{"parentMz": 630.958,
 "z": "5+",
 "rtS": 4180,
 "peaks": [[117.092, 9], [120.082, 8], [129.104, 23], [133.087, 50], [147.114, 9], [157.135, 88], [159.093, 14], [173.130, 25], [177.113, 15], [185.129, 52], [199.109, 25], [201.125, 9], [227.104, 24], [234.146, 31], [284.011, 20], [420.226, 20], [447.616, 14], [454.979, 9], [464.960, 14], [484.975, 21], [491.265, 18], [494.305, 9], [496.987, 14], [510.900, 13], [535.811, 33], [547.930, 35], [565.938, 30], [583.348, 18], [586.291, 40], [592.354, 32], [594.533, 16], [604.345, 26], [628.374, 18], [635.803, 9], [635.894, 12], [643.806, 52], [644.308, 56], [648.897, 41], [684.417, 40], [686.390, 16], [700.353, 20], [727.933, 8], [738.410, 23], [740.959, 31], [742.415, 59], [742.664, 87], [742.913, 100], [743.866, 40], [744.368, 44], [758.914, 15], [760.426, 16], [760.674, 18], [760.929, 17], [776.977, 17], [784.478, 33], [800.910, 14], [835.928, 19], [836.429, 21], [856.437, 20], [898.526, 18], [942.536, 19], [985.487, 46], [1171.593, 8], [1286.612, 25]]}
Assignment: LAPEFAKRNVKLIALSIDSVEDHLAWSK
Est. probability: 99%
Molecular formula: C144H232N38O41 | Matched intensity: 44% | Backbone bonds with an ion: 14 of 27 | Observed mass: 3149.754 Da | Order taken from the database: L1-A2, P3-L12, A14-L15, S19-V20, D22-H23
Peak assignments: a2 at 157.135; y11^2+ M+1 at 644.308; y11^2+ at 643.806; b2 at 185.129; y8 at 985.487; y13^2+ M+1 at 744.368; b12^2+ at 684.417; y10^2+ at 586.291; y13^2+ at 743.866; y2 at 234.146; b13^2+ at 740.959; y5 at 604.345; y11 at 1286.612; y1-H2O at 129.104; y15^2+ M+1 at 836.429; y3 at 420.226; y12^2+ at 700.353; y7 at 856.437; y15^2+ at 835.928; y4 at 491.265; Imm-W at 159.093; b13^3+ at 494.305; y1 at 147.114; y10 at 1171.593; Imm-F at 120.082

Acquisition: Species: Homo sapiens. Proteins were cut into peptides with trypsin. Fragment ions were generated by HCD.